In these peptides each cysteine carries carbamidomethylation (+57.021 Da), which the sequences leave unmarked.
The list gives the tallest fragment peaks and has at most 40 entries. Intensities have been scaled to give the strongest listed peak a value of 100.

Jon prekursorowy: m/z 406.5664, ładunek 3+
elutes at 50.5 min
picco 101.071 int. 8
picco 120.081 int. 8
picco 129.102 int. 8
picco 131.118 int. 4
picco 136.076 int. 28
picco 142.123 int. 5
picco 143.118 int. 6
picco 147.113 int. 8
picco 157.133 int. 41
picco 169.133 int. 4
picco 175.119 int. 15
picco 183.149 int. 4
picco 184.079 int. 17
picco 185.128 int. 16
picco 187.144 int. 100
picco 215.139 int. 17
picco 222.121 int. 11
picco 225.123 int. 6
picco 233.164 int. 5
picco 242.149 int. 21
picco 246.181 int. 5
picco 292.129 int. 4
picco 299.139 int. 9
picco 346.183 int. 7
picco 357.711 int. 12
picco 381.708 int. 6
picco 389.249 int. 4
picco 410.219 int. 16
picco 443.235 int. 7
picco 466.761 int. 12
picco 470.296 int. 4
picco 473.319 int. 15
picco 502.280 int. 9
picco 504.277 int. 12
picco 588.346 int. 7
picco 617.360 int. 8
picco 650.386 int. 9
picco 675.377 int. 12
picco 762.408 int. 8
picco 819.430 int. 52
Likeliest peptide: TIALGSSDGLKR - 0.99
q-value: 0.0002
Measured neutral mass: 1216.677 Da
Explained peaks: 157.133 is internal IA-CO, 175.119 is y1, 185.128 is internal IA, 187.144 is a2, 215.139 is b2, 242.149 is internal ALG, 381.708 is y7 2+, 410.219 is y8 2+, 466.761 is y9 2+, 473.319 is y4, 502.280 is y10 2+, 588.346 is y5, 675.377 is y6, 762.408 is y7, 819.430 is y8

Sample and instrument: Protease: trypsin. Measured on Q Exactive HF.